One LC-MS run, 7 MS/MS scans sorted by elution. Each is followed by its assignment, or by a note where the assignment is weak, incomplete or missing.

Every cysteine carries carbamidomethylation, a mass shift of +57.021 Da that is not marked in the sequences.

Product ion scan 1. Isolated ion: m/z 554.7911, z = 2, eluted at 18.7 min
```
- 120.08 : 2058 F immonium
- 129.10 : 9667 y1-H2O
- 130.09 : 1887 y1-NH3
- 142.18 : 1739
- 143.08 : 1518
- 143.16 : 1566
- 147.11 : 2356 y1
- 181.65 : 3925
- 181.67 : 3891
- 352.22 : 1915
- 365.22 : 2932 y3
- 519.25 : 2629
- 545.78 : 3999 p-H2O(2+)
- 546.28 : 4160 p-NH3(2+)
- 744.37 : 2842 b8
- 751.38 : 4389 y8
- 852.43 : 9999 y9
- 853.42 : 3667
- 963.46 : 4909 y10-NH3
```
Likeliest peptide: KQTGGSGQFAK
Certainty: 90%
Close rivals: none
Precursor error: +0.3 ppm
Observed mass: 1107.568 Da
Order not fixed by the main ion series: K1-Q2, G4-Q8, F9-A10

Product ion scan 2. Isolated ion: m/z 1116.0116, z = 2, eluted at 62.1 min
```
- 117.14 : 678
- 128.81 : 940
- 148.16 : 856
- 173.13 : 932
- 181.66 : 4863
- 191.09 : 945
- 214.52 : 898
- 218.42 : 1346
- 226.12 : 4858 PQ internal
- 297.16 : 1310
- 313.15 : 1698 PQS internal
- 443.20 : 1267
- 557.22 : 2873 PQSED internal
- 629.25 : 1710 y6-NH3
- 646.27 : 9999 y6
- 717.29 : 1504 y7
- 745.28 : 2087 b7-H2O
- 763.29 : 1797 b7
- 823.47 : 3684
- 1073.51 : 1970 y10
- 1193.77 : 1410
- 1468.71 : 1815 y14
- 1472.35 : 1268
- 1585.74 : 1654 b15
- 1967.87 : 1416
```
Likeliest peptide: VGM(ox)TENDPQAVKDLAPQSEDA
Certainty: 60%
Close rivals: something unlisted, 40%
Observed mass: 2230.009 Da

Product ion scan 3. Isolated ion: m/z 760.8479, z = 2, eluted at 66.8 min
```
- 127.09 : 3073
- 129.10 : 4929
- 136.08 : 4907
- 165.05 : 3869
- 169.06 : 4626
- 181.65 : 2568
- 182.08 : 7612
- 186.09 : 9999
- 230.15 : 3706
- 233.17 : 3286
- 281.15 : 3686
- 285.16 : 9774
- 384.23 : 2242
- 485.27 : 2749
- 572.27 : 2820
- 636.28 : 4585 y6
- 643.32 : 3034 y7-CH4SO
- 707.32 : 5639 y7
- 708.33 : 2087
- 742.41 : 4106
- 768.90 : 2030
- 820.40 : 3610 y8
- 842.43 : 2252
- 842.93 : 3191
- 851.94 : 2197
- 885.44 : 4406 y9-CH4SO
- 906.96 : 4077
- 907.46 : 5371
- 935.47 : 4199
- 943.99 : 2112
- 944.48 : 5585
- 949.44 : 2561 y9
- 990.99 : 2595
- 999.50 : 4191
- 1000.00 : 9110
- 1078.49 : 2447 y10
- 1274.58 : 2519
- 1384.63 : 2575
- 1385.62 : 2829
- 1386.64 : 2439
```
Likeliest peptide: EAELEEIAGEGAM(ox)R
Certainty: 90%
Close rivals: none
Precursor error: -0.8 ppm
Observed mass: 1519.681 Da
Order not fixed by the main ion series: E1-L4, G9-R14

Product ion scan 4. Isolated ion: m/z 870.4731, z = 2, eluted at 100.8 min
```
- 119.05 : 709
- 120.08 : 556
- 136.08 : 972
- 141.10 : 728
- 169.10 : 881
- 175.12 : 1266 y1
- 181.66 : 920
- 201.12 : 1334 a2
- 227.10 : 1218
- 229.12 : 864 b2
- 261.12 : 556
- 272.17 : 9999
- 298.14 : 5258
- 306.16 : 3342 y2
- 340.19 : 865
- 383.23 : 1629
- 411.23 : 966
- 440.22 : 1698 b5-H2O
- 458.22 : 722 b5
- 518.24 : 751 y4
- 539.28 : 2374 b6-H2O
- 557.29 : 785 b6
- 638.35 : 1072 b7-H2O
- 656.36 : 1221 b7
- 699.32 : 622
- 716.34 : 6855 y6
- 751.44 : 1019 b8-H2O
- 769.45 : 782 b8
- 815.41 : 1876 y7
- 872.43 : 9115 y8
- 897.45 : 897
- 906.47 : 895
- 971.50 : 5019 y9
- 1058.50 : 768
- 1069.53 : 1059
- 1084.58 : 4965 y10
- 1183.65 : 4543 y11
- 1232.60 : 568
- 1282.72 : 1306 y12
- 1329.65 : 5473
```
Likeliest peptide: DLAGTVVLVGVPTPDMR
Certainty: 99%
Close rivals: none
Precursor error: +1.7 ppm
Observed mass: 1738.932 Da
Order not fixed by the main ion series: D1-L2, A3-T5, P12-T13, P14-D15
Another precursor seems to contribute: APEIPYYSATLFDPR [z=2] - b2 169.10, y2 272.17, b3 298.14, b4 411.23, y8 906.47, y9 1069.53, y10 1232.60, y11 1329.65

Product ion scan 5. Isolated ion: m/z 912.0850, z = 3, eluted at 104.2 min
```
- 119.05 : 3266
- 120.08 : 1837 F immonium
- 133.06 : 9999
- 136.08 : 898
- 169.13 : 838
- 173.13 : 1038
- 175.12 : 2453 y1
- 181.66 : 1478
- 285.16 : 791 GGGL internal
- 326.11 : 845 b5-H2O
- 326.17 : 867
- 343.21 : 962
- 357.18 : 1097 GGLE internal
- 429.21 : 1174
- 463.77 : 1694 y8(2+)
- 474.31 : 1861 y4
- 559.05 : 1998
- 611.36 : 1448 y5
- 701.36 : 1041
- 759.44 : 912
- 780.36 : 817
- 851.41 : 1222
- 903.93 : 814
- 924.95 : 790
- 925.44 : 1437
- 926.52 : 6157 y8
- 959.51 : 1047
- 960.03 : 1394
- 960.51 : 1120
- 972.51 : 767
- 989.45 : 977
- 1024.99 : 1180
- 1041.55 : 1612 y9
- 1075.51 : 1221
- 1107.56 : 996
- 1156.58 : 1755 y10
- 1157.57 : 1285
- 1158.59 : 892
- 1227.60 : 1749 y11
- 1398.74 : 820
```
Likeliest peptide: GDGGGLETAEFGMDGLADDPAFHSVLR
Certainty: 90%
Close rivals: none
Precursor error: -0.3 ppm
Observed mass: 2733.233 Da
Order not fixed by the main ion series: G1-L16, P20-F22, S24-L26

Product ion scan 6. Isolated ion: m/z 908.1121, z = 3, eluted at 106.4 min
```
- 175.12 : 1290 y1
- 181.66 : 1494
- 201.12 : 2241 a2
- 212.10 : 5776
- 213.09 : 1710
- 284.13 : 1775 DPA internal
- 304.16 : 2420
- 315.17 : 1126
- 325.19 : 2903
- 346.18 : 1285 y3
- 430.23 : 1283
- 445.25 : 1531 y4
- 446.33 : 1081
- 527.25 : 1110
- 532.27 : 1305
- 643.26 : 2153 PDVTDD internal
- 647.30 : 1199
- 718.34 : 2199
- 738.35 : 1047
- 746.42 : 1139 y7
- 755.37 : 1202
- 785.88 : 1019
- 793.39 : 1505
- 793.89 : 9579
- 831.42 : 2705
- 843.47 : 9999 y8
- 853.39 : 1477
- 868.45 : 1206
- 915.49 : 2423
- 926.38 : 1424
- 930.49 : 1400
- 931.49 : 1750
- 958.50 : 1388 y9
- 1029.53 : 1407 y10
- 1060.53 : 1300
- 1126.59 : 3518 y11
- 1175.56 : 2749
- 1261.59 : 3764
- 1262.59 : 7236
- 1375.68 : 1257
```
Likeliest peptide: EVSWLEPLPDVTDDPADPSTIVGNR
Certainty: 90%
Close rivals: none
Precursor error: +0.4 ppm
Observed mass: 2721.314 Da
Order not fixed by the main ion series: E1-D14, S19-I21, G23-N24
Another precursor seems to contribute: DIPNISDEVLADLDER [z=2] - y2 304.16, y4 532.27, y5 647.30, y6 718.34, y7 831.42, y8 930.49, y11 1261.59

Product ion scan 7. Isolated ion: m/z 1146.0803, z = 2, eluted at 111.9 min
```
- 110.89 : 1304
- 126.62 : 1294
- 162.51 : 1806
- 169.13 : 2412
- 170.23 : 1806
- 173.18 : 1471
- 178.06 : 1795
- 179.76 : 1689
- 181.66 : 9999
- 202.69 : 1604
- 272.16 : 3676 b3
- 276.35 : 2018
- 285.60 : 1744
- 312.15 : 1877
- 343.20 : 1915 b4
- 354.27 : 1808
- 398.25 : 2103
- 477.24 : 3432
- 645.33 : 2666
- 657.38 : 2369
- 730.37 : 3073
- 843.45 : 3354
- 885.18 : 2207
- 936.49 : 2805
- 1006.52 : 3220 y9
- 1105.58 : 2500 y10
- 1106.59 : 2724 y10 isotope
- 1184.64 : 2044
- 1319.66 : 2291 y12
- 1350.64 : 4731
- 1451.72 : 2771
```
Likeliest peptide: TGLAVLDCAADVVLTTSQAETR
Certainty: 60%
Close rivals: something unlisted, 40%
Observed mass: 2290.146 Da

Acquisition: The sample was sourced from Mycobacterium tuberculosis H37Rv. Protease for the digest: trypsin. Data were collected on Orbitrap Eclipse.